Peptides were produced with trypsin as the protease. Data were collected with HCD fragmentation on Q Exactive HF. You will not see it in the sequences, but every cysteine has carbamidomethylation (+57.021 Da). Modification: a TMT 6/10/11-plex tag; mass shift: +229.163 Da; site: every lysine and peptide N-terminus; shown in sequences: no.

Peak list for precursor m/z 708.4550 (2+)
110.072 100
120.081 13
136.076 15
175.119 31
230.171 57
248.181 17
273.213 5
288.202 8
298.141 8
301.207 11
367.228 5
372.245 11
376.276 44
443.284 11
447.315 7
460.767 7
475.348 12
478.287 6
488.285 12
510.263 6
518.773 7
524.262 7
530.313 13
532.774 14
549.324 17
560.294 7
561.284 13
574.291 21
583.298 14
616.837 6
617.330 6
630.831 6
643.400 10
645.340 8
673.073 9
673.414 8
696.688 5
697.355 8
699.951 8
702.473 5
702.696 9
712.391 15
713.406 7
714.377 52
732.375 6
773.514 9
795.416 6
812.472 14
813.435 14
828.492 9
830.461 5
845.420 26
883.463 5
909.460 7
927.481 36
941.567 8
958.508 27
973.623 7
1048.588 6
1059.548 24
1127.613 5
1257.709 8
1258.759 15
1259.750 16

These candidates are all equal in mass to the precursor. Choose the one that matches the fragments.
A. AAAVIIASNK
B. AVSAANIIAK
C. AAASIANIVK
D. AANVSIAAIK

Chosen: C (AAASIANIVK). Per candidate, the matched b and y ions number 5 for A, 3 for B, 12 for C and 3 for D.

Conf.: 0.99
Labelled peaks: y1 = 376.276, y2 = 475.348, y4 = 702.473, y5 = 773.514, y7 = 973.623, b1 = 301.207, b2 = 372.245, b3 = 443.284, b4 = 530.313, b5 = 643.400, b7 = 828.492, b8 = 941.567, a1 = 273.213, p-NH3^2+ = 699.951, whole tag = 230.171